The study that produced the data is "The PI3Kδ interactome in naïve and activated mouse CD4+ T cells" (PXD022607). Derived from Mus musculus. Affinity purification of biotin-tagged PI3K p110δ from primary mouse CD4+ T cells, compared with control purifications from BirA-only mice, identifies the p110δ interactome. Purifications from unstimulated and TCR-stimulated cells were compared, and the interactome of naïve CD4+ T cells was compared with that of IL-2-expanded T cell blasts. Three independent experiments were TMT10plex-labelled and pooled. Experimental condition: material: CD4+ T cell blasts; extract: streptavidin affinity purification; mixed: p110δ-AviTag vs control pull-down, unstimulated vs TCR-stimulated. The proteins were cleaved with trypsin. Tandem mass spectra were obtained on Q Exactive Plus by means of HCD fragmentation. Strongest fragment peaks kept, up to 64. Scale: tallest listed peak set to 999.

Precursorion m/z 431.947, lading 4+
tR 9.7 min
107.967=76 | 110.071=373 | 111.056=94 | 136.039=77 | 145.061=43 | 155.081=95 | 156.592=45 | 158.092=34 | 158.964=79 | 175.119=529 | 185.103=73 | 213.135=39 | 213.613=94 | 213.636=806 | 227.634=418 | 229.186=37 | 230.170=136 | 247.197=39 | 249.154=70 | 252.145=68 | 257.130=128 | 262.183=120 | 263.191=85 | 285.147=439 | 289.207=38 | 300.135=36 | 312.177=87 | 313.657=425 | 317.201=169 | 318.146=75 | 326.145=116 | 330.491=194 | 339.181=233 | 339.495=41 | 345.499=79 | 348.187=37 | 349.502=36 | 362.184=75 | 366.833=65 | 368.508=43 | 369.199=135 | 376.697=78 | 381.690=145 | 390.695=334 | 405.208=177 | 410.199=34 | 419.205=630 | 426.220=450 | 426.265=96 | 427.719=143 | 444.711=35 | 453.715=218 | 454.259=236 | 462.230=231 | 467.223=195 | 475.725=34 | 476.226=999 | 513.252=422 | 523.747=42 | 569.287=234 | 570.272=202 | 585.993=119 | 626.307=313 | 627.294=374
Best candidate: [TMT6plex]-SHDGPGGNM[Oxidation]GGSGGHR
Reliability: 99%
Monoisotopic mass: 1723.7648 Da
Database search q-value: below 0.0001
Precursor neutral mass: 1723.759 Da
Order not fixed by the main ion series: none
Peaks accounted for: 110.071 Imm-H; 145.061 internal GS; 155.081 internal GP; 156.592 y_2²⁺; 158.092 y_1-NH3; 175.119 y_1; 185.103 y_3²⁺; 213.613 y_4²⁺; 227.634 b_2²⁺; 230.170 cleaved tag; 257.130 y_5²⁺; 285.147 b_3²⁺; 289.207 a_1; 312.177 y_2; 313.657 b_4²⁺; 317.201 b_1; 326.145 internal PGGN; 362.184 b_5²⁺; 369.199 y_3; 381.690 b_6-H2O²⁺; 390.695 b_6²⁺; 410.199 b_7-H2O²⁺; 419.205 b_7²⁺; 426.220 y_4; 426.265 a_2; 454.259 b_2; 467.223 b_8-H2O²⁺; 476.226 b_8²⁺; 513.252 y_5; 569.287 b_3; 570.272 y_6; 626.307 b_4; 627.294 y_7